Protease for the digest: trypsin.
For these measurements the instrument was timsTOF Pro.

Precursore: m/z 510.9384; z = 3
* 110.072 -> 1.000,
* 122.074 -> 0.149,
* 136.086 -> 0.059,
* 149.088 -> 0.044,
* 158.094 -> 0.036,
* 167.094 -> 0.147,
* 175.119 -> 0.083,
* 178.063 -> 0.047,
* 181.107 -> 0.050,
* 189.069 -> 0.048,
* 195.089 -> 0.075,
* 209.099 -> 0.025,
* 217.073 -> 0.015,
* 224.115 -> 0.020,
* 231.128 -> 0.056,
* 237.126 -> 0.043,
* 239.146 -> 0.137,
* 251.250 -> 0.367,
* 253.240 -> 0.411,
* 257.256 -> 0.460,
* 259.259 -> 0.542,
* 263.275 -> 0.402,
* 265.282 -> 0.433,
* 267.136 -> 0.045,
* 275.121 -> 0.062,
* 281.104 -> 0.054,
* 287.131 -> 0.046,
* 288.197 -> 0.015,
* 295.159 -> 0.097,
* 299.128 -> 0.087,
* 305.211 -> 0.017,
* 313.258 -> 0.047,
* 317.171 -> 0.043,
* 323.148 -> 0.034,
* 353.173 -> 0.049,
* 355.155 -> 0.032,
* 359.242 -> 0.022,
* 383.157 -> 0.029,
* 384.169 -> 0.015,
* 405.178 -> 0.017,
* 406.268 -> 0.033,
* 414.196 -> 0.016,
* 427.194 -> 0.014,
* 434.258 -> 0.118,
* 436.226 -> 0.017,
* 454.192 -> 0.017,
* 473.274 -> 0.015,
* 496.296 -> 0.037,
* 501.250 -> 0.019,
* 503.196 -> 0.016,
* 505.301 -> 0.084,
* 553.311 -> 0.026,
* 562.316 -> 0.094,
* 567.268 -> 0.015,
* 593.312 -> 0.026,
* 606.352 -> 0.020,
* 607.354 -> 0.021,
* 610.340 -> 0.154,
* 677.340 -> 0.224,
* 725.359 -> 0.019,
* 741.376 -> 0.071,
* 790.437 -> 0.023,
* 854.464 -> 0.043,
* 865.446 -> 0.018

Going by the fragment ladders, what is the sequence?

Charge 3+ and m/z 510.9384 put the neutral mass of the precursor at 1529.793 Da.

Reading the y ions from the C-terminus, with water plus a proton (19.018) as the start:
y1 175.119: +156.101 = R
y3 359.242: +184.123 = a gap (could be A + L/I, in either order)
y4 496.296: +137.054 = H
y5 553.311: +57.015 = G
y6 610.340: +57.029 = G
y7 741.376: +131.036 = M
y8 854.464: +113.088 = L/I
Delta (MH+ - last y): 676.34 = a stretch of undetermined residues

b ions: N-terminus first, starting mass one proton (1.007):
b1 434.258: +433.251 = E with the terminal +304.21
b2 505.301: +71.043 = A
b3 562.316: +57.015 = G
b4 677.340: +115.024 = D
b5 790.437: +113.097 = L/I

Partial sequence: (+304.21)-EAGDLMGGH{184.123}R. I and L are not distinguished.

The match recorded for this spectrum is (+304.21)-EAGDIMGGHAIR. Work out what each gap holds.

184.123: AI, 184.121 by calculation
Total: 1529.795 Da calculated, 1529.793 Da from the precursor.

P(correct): 99%
Peak labels:
175.119 → y1
359.242 → y3
496.296 → y4
553.311 → y5
610.340 → y6
741.376 → y7
854.464 → y8
434.258 → b1
505.301 → b2
562.316 → b3
677.340 → b4
790.437 → b5
158.094 → y1-NH3
593.312 → y6-NH3
406.268 → a1
323.148 → GGHA internal
110.072 → imm H